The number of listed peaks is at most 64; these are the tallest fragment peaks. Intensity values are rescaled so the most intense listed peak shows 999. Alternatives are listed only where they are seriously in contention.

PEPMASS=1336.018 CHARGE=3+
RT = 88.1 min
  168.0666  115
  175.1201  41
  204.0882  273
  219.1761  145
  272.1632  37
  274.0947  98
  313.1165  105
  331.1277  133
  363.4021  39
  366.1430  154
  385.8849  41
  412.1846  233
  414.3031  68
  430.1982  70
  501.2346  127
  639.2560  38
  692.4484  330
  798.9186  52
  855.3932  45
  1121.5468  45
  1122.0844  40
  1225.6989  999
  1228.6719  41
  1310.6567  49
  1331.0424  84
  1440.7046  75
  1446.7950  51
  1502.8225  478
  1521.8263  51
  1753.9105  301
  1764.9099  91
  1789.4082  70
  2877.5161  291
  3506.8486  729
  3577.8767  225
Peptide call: [Carbamidomethyl]-GDTVAPGAEGLLNLRPDDFVFYVGGYPSTFTPPPLLR (35%)
Fragment annotation: 175.1201 = y1; 272.1632 = internal TVA; 313.1165 = b3-H2O; 331.1277 = b3; 412.1846 = b4-H2O; 430.1982 = b4; 501.2346 = b5; 692.4484 = y6; 855.3932 = b9; 1121.5468 = b21 2+; 1225.6989 = y11; 1502.8225 = y14; 1521.8263 = b15; 1764.9099 = y16

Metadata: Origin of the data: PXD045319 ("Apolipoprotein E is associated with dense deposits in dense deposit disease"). Sampled organism(s): Homo sapiens. Sample conditions: material: laser-microdissected glomeruli (FFPE kidney biopsy); clinical group: dense deposit disease. Protease: trypsin.